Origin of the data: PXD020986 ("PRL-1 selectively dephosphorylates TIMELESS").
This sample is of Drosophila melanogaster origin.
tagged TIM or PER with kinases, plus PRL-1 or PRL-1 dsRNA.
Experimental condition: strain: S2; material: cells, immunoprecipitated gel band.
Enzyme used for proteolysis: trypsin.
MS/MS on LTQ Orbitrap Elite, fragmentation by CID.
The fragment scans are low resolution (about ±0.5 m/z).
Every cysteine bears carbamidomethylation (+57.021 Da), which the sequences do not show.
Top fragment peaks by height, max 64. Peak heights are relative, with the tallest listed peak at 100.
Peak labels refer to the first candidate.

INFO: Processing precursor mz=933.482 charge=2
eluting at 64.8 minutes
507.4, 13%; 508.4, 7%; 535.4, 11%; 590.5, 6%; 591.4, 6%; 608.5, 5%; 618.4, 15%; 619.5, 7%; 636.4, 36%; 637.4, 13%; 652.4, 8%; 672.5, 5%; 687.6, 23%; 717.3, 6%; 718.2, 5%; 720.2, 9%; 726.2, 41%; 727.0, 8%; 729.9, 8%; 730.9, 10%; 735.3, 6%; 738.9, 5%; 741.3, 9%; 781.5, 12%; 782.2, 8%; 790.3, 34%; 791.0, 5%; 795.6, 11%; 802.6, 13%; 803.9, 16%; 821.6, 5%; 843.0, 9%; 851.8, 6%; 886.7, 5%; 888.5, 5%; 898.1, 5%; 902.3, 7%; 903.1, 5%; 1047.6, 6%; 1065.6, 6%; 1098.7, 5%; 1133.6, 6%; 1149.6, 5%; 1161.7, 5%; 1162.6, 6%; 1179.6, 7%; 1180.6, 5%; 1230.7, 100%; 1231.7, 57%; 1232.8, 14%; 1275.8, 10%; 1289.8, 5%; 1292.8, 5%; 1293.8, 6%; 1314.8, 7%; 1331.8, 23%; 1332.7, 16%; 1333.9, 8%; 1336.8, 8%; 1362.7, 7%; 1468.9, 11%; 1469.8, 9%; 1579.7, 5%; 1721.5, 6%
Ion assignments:
687.6: y6+
802.6: y7+
1133.6: y10+
1230.7: y11+
1331.8: y12+
1468.9: y13+
535.4: b5+
636.4: b6+
1179.6: b11+
1292.8: b12+
803.9: b15++
1314.8: y12-NH3+
726.2: y13-H2O++
618.4: b6-H2O+
1047.6: b10-NH3+
1162.6: b11-NH3+
1362.7: b13-NH3+
507.4: a5+
608.5: a6+
637.4: b6+ iso1
1180.6: b11+ iso1
1231.7: y11+ iso1
1293.8: b12+ iso1
1332.7: y12+ iso1
1469.8: y13+ iso1
Best hit: GLVQHTPTDDDISNLLK [confident]
Modified residues: none; Elemental formula: C80H132N22O29; Explained intensity: 60%; Backbone bonds with an ion: 8 of 16; Organism: Drosophila melanogaster